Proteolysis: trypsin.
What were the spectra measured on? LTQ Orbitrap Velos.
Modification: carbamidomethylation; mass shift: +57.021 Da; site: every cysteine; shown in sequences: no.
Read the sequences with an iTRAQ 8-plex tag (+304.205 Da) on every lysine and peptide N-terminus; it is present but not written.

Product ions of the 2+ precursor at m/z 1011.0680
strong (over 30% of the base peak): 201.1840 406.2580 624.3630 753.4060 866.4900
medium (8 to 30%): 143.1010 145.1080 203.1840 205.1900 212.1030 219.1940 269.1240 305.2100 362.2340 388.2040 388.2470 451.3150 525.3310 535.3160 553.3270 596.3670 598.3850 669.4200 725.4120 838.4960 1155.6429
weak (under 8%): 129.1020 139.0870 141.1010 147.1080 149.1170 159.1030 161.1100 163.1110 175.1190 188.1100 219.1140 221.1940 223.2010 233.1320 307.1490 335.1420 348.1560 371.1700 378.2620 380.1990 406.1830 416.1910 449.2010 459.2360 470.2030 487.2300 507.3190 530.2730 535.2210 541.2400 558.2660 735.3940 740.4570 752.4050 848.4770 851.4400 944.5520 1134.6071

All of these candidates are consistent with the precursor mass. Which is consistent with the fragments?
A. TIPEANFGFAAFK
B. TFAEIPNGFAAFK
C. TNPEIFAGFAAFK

TFAEIPNGFAAFK, labeled B. The b and y ion matches total 7 for A, 12 for B and 7 for C.

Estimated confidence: 99%
Explained peaks: 753.41 (b4) | 624.36 (b3) | 866.49 (b5) | 406.26 (b1) | 553.33 (b2) | 451.32 (y1) | 725.41 (a4) | 269.12 (int(PNG)) | 598.39 (y2) | 1155.64 (y8) | 525.33 (a2) | 669.42 (y3) | 305.21 (tag ion) | 838.50 (a5) | 212.10 (int(PN)) | 535.32 (b2-H2O) | 596.37 (a3) | 735.39 (b4-H2O) | 416.19 (int(PNGF)) | 740.46 (y4) | 487.23 (int(PNGFA)) | 558.27 (int(PNGFAA)) | 348.16 (int(FAE)) | 848.48 (b5-H2O) | 219.11 (int(FA)) | 944.55 (y6) | 1134.61 (b8) | 378.26 (a1)